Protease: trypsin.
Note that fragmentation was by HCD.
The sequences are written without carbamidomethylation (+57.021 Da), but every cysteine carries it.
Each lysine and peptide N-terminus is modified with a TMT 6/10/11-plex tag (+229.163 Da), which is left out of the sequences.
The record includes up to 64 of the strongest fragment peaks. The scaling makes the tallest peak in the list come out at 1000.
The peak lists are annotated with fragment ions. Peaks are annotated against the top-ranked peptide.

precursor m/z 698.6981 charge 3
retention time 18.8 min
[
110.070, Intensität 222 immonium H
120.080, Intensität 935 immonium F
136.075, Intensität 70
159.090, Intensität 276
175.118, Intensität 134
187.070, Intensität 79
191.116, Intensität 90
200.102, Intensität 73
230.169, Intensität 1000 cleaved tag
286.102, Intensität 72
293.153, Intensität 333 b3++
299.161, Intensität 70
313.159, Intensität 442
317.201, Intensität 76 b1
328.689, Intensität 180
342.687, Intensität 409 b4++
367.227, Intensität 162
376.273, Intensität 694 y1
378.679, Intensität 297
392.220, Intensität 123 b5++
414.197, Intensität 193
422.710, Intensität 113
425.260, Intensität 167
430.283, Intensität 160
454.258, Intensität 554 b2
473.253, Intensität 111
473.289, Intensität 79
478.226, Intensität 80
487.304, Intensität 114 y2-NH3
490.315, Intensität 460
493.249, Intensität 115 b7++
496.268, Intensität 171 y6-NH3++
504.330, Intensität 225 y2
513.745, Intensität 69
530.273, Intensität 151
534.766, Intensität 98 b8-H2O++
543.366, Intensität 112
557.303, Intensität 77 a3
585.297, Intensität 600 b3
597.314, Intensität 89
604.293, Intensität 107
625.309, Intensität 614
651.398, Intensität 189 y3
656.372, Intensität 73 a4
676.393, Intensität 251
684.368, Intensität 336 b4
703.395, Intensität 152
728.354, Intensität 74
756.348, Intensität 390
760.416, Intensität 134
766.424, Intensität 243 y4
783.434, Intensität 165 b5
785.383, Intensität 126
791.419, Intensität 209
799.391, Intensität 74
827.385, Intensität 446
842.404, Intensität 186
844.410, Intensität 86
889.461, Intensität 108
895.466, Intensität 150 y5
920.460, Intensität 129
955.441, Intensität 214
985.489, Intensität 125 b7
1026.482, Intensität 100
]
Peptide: SHMVVSDTLEDFQK [99%]
Molecular formula: C86[13C]8H150N20[15N]2O29S | Calculated monoisotopic mass: 2093.0869 Da | Matched intensity: 50% | Bonds covered: 11 of 13 | Order not fixed by the main ion series: S6-D7, T8-L9